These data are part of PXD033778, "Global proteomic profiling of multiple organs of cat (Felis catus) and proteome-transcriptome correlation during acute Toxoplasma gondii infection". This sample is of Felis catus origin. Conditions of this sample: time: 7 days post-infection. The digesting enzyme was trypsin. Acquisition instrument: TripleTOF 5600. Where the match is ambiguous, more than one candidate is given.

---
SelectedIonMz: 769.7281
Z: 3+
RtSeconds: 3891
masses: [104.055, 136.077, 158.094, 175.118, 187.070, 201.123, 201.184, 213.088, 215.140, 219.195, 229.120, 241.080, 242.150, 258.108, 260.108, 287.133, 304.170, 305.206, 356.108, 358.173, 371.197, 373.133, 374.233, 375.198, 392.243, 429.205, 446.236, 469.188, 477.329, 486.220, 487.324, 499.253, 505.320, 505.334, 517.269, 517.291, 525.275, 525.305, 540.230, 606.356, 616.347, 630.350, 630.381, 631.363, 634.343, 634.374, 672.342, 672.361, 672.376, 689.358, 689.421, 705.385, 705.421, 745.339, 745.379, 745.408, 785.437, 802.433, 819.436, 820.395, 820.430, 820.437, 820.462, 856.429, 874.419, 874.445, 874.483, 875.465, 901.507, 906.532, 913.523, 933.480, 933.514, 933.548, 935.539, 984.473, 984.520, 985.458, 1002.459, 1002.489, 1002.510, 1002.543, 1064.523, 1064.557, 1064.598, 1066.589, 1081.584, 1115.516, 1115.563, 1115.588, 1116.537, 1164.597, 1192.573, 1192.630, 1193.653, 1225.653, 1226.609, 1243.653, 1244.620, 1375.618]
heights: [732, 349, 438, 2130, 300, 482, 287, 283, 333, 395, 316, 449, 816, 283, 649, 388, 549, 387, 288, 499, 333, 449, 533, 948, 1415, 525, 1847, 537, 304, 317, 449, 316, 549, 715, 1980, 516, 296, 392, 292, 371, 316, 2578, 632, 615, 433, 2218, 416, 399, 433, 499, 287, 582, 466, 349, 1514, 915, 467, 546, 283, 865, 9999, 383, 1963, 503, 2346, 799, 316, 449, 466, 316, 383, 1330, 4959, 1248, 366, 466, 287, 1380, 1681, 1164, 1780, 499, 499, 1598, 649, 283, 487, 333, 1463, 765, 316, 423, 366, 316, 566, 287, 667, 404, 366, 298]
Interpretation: [iTRAQ8plex]-SLEADLMQLQEDLAAAER (prob. 0.99)
Modified residues: an iTRAQ 8-plex tag on the N-terminus
Formula: C90[13C]7H163N26[15N]O35S
Mass error: -4.6 ppm
Matched intensity: 48%
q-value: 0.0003
Protein: Myosin heavy chain 11 (MYH11, A0ABI7XLU1)
Protein positions: 1691-1708
Measured neutral mass: 2306.162 Da
Matched peaks: imm M = 104.055 | y1-NH3 = 158.094 | y1 = 175.118 | int. AD = 187.070 | int. DL-CO = 201.123 | int. DL = 229.120 | int. QL = 242.150 | int. QE = 258.108 | int. MQ = 260.108 | y2-NH3 = 287.133 | y3-NH3 = 358.173 | int. QED = 373.133 | y3 = 375.198 | b1 = 392.243 | y4-NH3 = 429.205 | y4 = 446.236 | a2 = 477.329 | int. LQED = 486.220 | b2-H2O = 487.324 | y5-H2O = 499.253 | b2 = 505.334 | y5 = 517.269 | y6 = 630.350 | b3 = 634.374 | b4 = 705.421 | y7 = 745.379 | b5-H2O = 802.433 | b5 = 820.437 | y8-H2O = 856.429 | y8 = 874.419 | b6 = 933.514 | y9-H2O = 984.473 | y9-NH3 = 985.458 | y9 = 1002.489 | b7 = 1064.557 | y10 = 1115.563 | b8 = 1192.630 | y11-NH3 = 1226.609